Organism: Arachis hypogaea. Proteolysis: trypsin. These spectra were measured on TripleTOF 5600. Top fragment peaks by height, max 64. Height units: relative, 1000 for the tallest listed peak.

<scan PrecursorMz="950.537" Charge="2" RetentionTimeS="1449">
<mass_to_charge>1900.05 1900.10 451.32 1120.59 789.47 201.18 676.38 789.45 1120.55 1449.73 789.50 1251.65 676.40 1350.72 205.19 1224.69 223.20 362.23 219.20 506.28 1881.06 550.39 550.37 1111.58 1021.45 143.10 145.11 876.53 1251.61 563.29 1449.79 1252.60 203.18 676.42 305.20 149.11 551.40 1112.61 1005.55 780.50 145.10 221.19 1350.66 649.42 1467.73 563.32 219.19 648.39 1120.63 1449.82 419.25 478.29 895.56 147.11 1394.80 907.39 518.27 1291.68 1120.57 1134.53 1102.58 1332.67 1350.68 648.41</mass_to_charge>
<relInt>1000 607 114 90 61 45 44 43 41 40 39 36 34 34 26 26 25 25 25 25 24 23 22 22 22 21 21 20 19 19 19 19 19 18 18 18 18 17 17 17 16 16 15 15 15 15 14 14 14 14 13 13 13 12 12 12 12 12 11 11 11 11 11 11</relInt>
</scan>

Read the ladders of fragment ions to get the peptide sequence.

The 2+ precursor ion, m/z 950.537, has neutral mass 1899.059 Da.

For the y series, read from the C-terminus and start from water plus a proton (19.018):
y1 451.32: +432.30 = K(+304.21)
y2 550.39: +99.07 = V
y4 780.50: +230.11 = a gap that may be E + T, or M + V (this step gives no order)
y? 1111.58: +331.08 = an unread stretch
From the final y ion to the whole peptide (MH+): 788.49 = an unread stretch

Stepping through the b ions from the N-terminus, beginning from a proton (1.007):
b1 362.23: +361.22 = G with the terminal +304.21
b2 419.25: +57.02 = G
b3 506.28: +87.03 = S
b4 563.32: +57.04 = G
b5 676.40: +113.08 = L/I
b6 789.47: +113.07 = L/I
b8 1005.55: +216.08 = a gap that may be D + T, or E + S (this step gives no order)
b9 1120.59: +115.04 = D
b10 1251.61: +131.02 = M
b11 1350.68: +99.07 = V
b12 1449.73: +99.05 = V
The whole peptide (MH+ - H2O) lies 432.33 above the last b ion, matching K(+304.21)

Sequence with mass gaps: (itraq8)-GGSGLL<216.08>DMVVK(itraq8). Each L may be isoleucine.

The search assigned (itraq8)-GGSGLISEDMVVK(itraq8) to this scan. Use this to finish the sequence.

216.08 = SE (calculated 216.075)
Calculated mass 1899.060 Da; observed 1899.059 Da.

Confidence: confident, 99%
Assigned peaks: 1900.05 precursor | 451.32 y1 | 1120.59 b9 | 789.47 b6 | 1449.73 b12 | 676.40 b5 | 1224.69 y8 | 362.23 b1 | 506.28 b3 | 550.39 y2 | 1111.58 y7 | 1251.61 b10 | 1005.55 b8 | 780.50 y4 | 563.32 b4 | 419.25 b2 | 478.29 a3 | 1394.80 y10 | 1102.58 b9-H2O | 1332.67 b11-H2O | 1350.68 b11